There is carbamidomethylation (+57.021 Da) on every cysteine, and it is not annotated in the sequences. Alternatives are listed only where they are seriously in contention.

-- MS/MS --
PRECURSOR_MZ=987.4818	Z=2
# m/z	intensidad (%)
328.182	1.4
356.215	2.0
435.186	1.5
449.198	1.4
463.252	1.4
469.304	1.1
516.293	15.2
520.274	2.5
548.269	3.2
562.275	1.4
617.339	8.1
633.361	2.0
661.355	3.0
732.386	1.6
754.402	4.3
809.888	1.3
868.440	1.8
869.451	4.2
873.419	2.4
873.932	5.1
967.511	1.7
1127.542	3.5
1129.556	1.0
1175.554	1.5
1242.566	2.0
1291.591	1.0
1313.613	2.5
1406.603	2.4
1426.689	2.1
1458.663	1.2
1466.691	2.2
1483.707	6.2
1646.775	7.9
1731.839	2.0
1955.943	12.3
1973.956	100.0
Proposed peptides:
- LDVYGLADCVNHTPMLR | high
Formula: C85H136N24O26S2 | Matched intensity: 82% | Order not shown by the fragments: L1-D2, P14-R17
Fragment annotation: b3 (328.18); internal DVYG (435.19); y4 (516.29); a5 (520.27); b5 (548.27); y5 (617.34); a6 (633.36); b6 (661.36); b7 (732.39); y6 (754.40); y7 (868.44); y15(2+) (873.42); y8 (967.51); y9 (1127.54); y10 (1242.57); y11 (1313.61); y12 (1426.69); b13 (1458.66); y13-NH3 (1466.69); y13 (1483.71); y14 (1646.78); parent (1973.96)

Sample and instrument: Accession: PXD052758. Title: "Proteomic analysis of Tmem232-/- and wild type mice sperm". The sample comes from Mus musculus. Sample details: material: sperm from caudal epididymis; time: 8 weeks old; multiplexed genotypes: Tmem232 knockout and wild type. Proteins were subjected to digestion with trypsin. The peptides were measured on timsTOF Pro. Fragments with a clear isotope pattern were recalculated as singly charged ions.